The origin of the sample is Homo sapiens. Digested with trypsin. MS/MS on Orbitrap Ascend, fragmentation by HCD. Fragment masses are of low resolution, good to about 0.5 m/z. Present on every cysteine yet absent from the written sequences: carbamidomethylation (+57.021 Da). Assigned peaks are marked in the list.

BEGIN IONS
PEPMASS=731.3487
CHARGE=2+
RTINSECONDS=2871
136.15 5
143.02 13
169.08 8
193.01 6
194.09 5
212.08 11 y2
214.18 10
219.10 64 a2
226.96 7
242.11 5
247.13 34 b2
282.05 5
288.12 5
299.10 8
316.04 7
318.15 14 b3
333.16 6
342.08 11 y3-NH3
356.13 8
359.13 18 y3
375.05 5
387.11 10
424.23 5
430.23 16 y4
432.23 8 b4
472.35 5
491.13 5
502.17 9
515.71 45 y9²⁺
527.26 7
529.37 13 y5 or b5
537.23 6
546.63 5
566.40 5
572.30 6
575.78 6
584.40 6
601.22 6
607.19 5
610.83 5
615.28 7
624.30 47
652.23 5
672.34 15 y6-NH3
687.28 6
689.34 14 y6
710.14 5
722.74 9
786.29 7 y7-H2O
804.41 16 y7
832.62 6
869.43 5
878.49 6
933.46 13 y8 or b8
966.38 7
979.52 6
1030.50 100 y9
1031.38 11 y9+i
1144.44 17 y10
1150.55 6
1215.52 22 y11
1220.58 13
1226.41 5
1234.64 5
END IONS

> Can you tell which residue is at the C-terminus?
K = lysine.

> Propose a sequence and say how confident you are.
VFANPEDCVAFGK[Label:13C(6)15N(2)] (very high, 99%)

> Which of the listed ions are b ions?
b2, b3 and b4.